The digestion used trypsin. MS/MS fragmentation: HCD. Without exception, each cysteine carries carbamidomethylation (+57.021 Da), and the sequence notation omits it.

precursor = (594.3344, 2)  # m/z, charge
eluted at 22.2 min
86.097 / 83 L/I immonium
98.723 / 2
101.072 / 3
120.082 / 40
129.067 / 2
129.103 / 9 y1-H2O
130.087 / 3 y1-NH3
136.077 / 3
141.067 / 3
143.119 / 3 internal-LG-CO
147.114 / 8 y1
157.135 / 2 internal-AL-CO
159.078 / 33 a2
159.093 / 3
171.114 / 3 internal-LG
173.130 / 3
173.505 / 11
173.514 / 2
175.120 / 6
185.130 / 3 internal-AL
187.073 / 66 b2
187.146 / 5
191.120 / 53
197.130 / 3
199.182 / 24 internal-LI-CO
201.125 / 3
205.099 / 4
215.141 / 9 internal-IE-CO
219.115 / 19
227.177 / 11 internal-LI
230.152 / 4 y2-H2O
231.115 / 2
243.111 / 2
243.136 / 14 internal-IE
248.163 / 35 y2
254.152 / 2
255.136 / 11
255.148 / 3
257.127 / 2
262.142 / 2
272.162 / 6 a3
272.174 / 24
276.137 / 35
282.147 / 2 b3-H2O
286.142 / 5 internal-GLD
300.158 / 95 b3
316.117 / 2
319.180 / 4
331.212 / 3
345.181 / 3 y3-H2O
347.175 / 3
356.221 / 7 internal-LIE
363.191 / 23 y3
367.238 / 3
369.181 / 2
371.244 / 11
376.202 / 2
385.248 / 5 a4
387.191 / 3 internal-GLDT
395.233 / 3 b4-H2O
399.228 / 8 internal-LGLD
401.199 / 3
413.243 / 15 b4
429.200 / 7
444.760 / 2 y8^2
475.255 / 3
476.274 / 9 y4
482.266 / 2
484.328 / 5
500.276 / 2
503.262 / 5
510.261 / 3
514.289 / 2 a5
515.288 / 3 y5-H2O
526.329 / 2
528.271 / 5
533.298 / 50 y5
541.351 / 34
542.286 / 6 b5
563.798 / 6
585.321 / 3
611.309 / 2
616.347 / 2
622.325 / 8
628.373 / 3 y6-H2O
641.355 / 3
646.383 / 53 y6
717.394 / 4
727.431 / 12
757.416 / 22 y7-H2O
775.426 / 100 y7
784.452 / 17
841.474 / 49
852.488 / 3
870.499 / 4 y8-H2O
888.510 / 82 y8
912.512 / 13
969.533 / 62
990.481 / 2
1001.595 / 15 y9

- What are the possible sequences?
    DALIELGLDTK (0.99)

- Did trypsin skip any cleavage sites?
  There are none.